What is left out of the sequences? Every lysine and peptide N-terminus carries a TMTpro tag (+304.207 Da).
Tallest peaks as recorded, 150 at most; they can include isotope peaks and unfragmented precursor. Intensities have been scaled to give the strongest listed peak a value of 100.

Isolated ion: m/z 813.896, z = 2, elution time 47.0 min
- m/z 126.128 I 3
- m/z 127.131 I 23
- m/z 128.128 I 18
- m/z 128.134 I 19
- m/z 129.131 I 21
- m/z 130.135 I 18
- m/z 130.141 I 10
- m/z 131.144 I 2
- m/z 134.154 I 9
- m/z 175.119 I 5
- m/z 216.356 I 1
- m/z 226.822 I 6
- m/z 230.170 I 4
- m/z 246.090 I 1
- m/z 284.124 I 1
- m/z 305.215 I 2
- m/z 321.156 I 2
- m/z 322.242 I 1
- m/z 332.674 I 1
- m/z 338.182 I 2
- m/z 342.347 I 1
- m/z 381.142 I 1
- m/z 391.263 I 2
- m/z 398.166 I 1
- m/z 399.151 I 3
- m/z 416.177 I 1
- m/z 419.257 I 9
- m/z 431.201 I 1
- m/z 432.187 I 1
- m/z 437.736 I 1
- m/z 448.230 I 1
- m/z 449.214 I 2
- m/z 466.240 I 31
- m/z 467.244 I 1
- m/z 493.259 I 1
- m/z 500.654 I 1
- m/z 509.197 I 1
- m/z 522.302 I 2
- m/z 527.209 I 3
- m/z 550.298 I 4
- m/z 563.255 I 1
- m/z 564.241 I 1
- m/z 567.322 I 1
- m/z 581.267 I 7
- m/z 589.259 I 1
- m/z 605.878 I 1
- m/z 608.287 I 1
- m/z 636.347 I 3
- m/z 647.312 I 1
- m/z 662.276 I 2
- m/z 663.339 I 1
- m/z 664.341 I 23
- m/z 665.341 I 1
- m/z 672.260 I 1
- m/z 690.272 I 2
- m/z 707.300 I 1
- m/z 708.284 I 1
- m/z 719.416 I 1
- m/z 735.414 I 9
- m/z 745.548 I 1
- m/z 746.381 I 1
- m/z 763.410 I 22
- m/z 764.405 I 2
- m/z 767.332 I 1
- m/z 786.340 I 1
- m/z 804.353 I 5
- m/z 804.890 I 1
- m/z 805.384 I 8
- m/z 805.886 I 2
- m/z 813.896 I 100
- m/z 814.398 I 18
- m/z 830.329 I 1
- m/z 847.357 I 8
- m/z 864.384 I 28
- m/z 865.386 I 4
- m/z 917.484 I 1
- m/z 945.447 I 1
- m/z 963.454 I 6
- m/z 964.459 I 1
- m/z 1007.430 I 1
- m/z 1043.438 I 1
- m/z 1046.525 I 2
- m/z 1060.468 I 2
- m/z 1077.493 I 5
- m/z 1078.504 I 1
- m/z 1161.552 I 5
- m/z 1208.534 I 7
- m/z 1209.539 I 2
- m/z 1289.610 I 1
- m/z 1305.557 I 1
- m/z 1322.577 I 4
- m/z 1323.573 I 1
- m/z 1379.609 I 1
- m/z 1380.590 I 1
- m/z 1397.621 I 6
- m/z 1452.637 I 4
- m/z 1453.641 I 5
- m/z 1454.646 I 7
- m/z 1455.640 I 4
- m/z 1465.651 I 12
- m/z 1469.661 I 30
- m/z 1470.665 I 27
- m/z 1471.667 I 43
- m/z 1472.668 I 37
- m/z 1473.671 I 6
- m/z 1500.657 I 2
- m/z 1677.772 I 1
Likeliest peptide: NMNVPGEDQYR
Posterior probability: 99%
Theoretical neutral mass: 1625.7792 Da; Explained intensity: 67%; Cleavages seen: 10 of 10; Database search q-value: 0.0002; Neutral mass: 1625.777 Da; Residues the ladder does not order: none
Fragment assignments: 126.13 reporter, 127.13 reporter, 128.13 reporter, 128.13 reporter, 129.13 reporter, 130.14 reporter, 130.14 reporter, 131.14 reporter, 134.15 reporter, 175.12 y_1, 246.09 MN internal, 284.12 PGE internal, 305.22 intact tag, 321.16 y_2-NH3, 338.18 y_2, 391.26 a_1, 399.15 PGED internal, 419.26 b_1, 448.23 y_3-H2O, 449.21 y_3-NH3, 466.24 y_3, 467.24 y_3 13C, 522.30 a_2, 527.21 PGEDQ internal, 550.30 b_2, 563.26 y_4-H2O, 564.24 y_4-NH3, 581.27 y_4, 636.35 a_3, 647.31 b_3-NH3, 664.34 b_3, 665.34 b_3 13C, 690.27 PGEDQY internal, 735.41 a_4, 746.38 b_4-NH3, 763.41 b_4, 767.33 y_6, 804.89 precursor-H2O++, 805.38 precursor-NH3++, 805.89 precursor-NH3++ 13C, 813.90 precursor++, 814.40 precursor++ 13C, 847.36 y_7-NH3, 864.38 y_7, 865.39 y_7 13C, 917.48 b_6, 945.45 y_8-H2O, 963.45 y_8, 964.46 y_8 13C, 1046.53 b_7, 1060.47 y_9-NH3, 1077.49 y_9, 1078.50 y_9 13C, 1161.55 b_8, 1208.53 y_10, 1209.54 y_10 13C, 1289.61 b_9

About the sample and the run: The peptides come from proteins digested with trypsin. What were the spectra measured on? Orbitrap Fusion Lumos.